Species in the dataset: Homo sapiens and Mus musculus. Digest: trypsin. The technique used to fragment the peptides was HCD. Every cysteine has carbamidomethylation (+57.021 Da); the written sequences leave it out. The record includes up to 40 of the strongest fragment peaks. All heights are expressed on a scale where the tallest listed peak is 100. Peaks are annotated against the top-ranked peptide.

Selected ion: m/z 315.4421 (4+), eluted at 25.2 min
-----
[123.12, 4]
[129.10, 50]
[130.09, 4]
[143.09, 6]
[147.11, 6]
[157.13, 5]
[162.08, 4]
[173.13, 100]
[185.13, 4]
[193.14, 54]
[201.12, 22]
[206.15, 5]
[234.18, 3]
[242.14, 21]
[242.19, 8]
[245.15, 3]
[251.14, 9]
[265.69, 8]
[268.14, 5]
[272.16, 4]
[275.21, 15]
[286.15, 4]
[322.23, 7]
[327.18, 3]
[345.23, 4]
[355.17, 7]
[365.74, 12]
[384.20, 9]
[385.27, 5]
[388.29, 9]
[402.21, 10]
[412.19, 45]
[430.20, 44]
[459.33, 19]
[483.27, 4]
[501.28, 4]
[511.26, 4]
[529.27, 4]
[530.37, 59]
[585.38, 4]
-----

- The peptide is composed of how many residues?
  The peptide is 12 residues long.

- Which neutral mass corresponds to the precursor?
  1257.739 Da [(m/z − 1.00728) × 4].

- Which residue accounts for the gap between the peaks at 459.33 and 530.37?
  A gap of 71.04 fits alanine (A), residue mass 71.04.

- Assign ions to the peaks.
  - 147.11: y1
- 275.21: y2
- 388.29: y3
- 459.33: y4
- 530.37: y5
- 265.69: y5++
- 322.23: y6++
- 365.74: y7++
- 286.15: b2
- 430.20: b4
- 529.27: b5
- 129.10: y1-H2O
- 130.09: y1-NH3
- 268.14: b2-H2O
- 355.17: b3-H2O
- 412.19: b4-H2O
- 511.26: b5-H2O
- 402.21: a4
- 501.28: a5
- 157.13: int LA-CO
- 173.13: int SL-CO
- 185.13: int LA
- 201.12: int SL
- 242.19: int LK
- 272.16: int SLA

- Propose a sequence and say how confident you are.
    ERSGVSLAALKK: very high

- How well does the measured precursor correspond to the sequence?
  The deviation from the calculated m/z of 315.4424 is -0.9 ppm.

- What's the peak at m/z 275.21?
  m/z 275.21, ion y2, the last 2 residues (KK), charge 1+.